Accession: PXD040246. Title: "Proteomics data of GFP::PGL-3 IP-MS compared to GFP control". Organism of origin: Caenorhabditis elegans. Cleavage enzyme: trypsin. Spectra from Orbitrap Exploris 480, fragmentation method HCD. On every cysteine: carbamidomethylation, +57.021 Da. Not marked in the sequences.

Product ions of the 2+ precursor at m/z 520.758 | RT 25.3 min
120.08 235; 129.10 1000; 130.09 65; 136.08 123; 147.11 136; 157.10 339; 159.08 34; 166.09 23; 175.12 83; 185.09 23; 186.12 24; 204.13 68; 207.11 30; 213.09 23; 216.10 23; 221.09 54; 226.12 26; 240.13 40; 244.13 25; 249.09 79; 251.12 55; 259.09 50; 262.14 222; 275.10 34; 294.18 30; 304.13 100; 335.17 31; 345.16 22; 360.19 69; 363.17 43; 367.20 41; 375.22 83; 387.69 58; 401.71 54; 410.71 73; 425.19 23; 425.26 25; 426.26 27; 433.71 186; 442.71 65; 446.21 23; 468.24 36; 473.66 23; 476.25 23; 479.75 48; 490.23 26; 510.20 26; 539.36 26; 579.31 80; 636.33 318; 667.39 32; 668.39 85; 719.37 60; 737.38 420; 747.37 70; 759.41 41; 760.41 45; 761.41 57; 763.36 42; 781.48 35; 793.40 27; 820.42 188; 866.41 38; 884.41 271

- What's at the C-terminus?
  Lysine, K.

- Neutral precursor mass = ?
  Mass (neutral) 1039.501 Da, computed as (m/z − 1.00728) × 2.

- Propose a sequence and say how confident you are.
  GVM[Oxidation]TGGFIDK
Est. probability: 99%

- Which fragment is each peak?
  imm F: 120.08
a2: 129.10
y1-NH3: 130.09
y1: 147.11
b2: 157.10
int(TG): 159.08
int(TGG): 216.10
int(M[Oxidation]T-CO): 221.09
b3-CH4SO: 240.13
y2-H2O: 244.13
int(M[Oxidation]T): 249.09
y2: 262.14
b3: 304.13
y7-H2O++: 360.19
int(TGGF): 363.17
y3: 375.22
y8-CH4SO++: 410.71
y8-H2O++: 433.71
y8++: 442.71
y5: 579.31
y6: 636.33
y7-H2O: 719.37
y7: 737.38
y8-CH4SO: 820.42
y8-H2O: 866.41
y8: 884.41

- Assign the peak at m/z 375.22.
  m/z 375.22, ion y3, the last 3 residues (IDK), charge 1+.

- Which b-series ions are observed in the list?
  b2 and b3.

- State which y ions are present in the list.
  y1, y2, y3, y5, y6, y7 and y8.